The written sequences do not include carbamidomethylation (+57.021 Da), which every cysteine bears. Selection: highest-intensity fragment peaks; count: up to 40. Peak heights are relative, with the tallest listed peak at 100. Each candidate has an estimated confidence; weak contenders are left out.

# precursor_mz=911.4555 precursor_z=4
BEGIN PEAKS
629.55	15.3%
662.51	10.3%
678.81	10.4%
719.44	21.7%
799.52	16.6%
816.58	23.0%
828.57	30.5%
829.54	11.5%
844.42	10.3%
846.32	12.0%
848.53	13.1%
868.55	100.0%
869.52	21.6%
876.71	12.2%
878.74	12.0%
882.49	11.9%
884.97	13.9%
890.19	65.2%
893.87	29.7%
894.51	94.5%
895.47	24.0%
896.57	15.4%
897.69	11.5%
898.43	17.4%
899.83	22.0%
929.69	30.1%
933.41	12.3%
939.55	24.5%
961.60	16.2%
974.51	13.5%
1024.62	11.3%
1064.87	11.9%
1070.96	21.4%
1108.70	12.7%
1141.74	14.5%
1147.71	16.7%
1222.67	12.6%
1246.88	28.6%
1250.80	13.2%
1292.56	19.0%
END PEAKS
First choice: [+43.0058]-AAQYVRQNPGEVCPAKWEEGGETLTPSLDLVGK
Probability correct: 0.25
Neutral mass: 3641.793 Da
Peak annotations: y_8 = 828.57, y_9 = 929.69, b_8 = 974.51, b_11++ = 629.55, b_12++ = 678.81, b_18++ = 1064.87, b_22++ = 1250.80, y_10-H2O = 1024.62, y_8 13C = 829.54

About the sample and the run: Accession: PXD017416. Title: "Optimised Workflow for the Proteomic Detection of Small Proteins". Sample: Bacillus subtilis subsp. subtilis str. 168. Conditions of this sample: strain: 168 trp+; material: cells; extract: Lys-C digest; method: LTQ Orbitrap Elite, CID. Precursor fragmentation: CID. Fragments were measured at unit resolution, so match them within 0.5 m/z.